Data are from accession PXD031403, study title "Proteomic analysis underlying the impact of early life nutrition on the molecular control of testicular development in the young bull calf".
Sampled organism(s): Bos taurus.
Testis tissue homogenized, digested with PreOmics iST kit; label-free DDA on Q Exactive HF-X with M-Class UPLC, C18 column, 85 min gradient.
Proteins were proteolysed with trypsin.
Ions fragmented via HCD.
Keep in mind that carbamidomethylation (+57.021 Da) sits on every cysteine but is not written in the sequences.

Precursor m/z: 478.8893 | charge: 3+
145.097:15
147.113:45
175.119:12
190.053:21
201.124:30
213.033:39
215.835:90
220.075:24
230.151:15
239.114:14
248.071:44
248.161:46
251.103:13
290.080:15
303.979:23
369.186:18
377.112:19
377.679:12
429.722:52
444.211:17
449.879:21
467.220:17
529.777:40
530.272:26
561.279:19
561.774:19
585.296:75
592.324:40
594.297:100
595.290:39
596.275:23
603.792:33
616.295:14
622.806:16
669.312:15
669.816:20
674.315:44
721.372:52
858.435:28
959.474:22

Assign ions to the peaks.
y11²⁺: 594.297
y11-H2O²⁺: 585.296
y8²⁺: 429.722
y7: 721.372
y2: 248.161
y1: 147.113
y12²⁺: 674.315
b2: 248.071
y10²⁺: 529.777
y6: 592.324
int(VT): 201.124
y8: 858.435
a2: 220.075
y9: 959.474
y12³⁺: 449.879
b3: 377.112
int(CE): 290.080
y2-H2O: 230.151
int(TH): 239.114

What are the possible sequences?
* SCEVTHEGSTVTK [high, 99%]